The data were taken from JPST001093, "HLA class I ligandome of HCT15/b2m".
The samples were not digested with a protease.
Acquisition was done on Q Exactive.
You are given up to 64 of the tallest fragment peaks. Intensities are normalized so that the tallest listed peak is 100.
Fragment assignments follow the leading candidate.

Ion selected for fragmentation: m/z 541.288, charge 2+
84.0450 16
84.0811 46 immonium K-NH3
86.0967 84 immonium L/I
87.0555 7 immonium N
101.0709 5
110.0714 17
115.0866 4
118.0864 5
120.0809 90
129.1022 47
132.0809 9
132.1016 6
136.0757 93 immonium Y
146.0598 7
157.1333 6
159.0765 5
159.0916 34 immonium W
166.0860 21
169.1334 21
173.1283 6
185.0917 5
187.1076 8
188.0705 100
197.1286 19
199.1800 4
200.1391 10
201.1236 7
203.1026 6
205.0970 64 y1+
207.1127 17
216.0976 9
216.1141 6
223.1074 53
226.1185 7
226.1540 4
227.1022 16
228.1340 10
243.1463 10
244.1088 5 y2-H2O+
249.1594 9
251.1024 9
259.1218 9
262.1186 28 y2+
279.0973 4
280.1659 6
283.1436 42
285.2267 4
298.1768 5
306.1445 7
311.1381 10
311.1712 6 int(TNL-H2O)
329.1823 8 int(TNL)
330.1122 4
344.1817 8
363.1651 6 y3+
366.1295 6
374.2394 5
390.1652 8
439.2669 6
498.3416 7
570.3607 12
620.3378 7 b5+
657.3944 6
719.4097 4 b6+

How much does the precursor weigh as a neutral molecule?
It is 1080.561 Da, since (m/z − 1.00728) × 2 gives that value.

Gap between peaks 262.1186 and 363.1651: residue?
Measured gap 101.0465 versus residue mass 101.0477: a match to threonine (T).

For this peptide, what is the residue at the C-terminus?
Tryptophan (W).

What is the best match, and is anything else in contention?
KYTNLVTGW - firm

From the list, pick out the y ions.
y1, y2 and y3.

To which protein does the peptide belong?
Oxysterol-binding protein-related protein 11 (OSBPL11, Q9BXB4), residues 67 to 75.

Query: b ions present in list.
b5 and b6.